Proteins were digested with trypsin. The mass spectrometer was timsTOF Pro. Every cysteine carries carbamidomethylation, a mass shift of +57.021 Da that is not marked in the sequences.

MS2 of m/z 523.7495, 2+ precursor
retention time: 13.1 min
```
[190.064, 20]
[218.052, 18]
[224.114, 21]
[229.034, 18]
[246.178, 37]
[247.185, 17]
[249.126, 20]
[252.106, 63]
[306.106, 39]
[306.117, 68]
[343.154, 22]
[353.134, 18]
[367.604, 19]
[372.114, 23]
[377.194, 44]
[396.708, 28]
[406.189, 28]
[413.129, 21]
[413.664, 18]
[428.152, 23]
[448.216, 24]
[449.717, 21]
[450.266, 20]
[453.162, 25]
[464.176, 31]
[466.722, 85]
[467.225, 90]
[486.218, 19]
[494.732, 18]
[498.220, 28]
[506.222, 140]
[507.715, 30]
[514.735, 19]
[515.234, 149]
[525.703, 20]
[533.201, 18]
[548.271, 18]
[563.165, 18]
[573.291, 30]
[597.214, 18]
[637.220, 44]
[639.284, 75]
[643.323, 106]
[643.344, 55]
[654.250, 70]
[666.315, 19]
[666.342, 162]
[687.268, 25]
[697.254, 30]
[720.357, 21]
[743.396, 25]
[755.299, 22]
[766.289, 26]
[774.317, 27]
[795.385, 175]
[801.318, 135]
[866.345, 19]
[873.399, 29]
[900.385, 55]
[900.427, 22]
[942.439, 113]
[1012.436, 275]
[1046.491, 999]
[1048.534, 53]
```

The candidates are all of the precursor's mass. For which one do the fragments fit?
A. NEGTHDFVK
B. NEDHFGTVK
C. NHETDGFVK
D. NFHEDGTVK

Option C. Series b and y, matched ions: 5 for A, 4 for B, 9 for C and 4 for D.

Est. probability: 99%
Peak annotations: 224.11: a2, 246.18: y2, 252.11: b2, 450.27: y4, 466.72: y8++, 467.23: y8++ iso1, 514.74: p-H2O++, 515.23: p-NH3++, 548.27: y5-NH3, 597.21: b5, 637.22: b6-NH3, 654.25: b6, 666.34: y6, 795.39: y7, 801.32: b7, 900.39: b8, 1046.49: p